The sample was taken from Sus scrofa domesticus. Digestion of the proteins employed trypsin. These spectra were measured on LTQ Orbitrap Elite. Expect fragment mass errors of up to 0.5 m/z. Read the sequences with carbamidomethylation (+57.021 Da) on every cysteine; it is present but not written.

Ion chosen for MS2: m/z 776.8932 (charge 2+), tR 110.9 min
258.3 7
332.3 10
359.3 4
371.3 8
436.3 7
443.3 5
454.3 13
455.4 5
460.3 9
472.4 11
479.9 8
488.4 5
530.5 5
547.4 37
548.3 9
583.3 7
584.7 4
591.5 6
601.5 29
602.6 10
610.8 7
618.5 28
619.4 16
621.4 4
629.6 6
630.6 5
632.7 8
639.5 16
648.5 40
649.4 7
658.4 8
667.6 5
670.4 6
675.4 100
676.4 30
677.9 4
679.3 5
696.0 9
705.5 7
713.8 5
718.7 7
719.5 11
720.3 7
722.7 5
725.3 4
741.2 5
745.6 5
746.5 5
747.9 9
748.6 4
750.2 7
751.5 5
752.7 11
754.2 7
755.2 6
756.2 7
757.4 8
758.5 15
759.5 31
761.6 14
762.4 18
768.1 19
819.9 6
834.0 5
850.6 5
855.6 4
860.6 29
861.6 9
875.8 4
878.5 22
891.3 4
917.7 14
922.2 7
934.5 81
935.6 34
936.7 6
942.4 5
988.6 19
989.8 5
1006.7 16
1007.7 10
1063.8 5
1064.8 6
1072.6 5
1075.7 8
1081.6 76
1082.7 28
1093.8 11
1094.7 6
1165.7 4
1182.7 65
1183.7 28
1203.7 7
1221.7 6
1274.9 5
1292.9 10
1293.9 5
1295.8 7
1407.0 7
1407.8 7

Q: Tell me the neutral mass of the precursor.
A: Computed: 1551.772 Da. Method: (m/z − 1.00728) × 2.

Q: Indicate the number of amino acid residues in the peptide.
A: Length: 15 residues.

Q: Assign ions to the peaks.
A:
mz,ion
258.3,b3
332.3,y3
371.3,b4
443.3,y4-NH3
454.3,b5-H2O
455.4,b5-H2O isotope
460.3,y4
472.4,b5
547.4,y5
548.3,y5 isotope
601.5,b6-H2O
602.6,b6-H2O isotope
618.5,y6
639.5,y12-H2O++
648.5,y12++
658.4,y7-NH3
675.4,y7
676.4,y7 isotope
696.0,y13-H2O++
751.5,a7
757.4,y8-NH3
761.6,b7-H2O
768.1,precursor-H2O++
850.6,a8
860.6,b8-H2O
861.6,b8-H2O isotope
878.5,b8
934.5,y9
988.6,b10-H2O
1006.7,b10
1007.7,b10 isotope
1081.6,y10
1082.7,y10 isotope
1182.7,y11
1183.7,y11 isotope
1203.7,b12-H2O
1221.7,b12
1292.9,b13
1293.9,b13 isotope
1295.8,y12

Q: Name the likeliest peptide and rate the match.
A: SGILTFCVGASQANK (prob. 99%)